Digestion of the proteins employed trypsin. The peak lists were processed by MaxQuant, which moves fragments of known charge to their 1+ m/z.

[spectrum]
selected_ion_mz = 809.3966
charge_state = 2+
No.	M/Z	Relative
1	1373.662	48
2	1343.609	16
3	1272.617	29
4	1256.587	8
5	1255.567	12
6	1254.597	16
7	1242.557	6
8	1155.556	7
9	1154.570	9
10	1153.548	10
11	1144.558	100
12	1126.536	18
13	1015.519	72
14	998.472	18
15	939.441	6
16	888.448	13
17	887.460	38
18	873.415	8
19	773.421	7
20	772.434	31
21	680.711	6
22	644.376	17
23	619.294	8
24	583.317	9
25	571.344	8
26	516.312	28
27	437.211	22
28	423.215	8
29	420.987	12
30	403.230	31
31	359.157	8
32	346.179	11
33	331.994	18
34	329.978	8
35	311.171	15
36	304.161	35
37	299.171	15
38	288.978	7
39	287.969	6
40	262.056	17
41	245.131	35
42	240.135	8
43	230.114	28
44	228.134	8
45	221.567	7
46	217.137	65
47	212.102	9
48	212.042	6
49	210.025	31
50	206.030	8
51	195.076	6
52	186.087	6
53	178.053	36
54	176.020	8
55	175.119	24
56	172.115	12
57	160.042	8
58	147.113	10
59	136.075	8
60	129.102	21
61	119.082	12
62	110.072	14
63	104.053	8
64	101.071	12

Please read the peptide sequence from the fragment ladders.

In neutral form, the 2+ precursor at m/z 809.3966 has a mass of 1616.779 Da.

We read the y series from the C-terminus, starting from water plus a proton (19.018):
y1 175.119: +156.101 = R
y2 304.161: +129.042 = E
y3 403.230: +99.069 = V
y4 516.312: +113.082 = L/I
y5 644.376: +128.064 = Q
y6 772.434: +128.058 = Q
y7 887.460: +115.026 = D
y8 1015.519: +128.059 = Q
y9 1144.558: +129.039 = E
y10 1272.617: +128.059 = Q
y11 1373.662: +101.045 = T
How far from the last y ion to MH+? 244.12 = possibly F + P, or L/I + M (order not shown)

b series read N-terminus first; origin at a proton (1.007):
b2 245.131: +244.124 = possibly F + P, or L/I + M (order not shown)
b3 346.179: +101.048 = T

Combined: (244.124 Da)TQEQDQQLVER. These steps give only the mass of each gap. Any L could be I.

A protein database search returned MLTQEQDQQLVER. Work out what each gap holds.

The gap of 244.124 is ML, calculated 244.125.
Peptide mass: 1616.783 Da (calculated).

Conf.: secure, 99%
Fragment ions: y9 1144.558 | y8 1015.519 | a2 217.137 | y11 1373.662 | y7 887.460 | b2 245.131 | y2 304.161 | y3 403.230 | y6 772.434 | y10 1272.617 | y4 516.312 | int(TQ) 230.114 | y1 175.119 | y5 644.376 | y10-18 1254.597 | immonium Q 101.071 | b3 346.179 | int(TQ-18) 212.102 | int(TQE) 359.157 | immonium M 104.053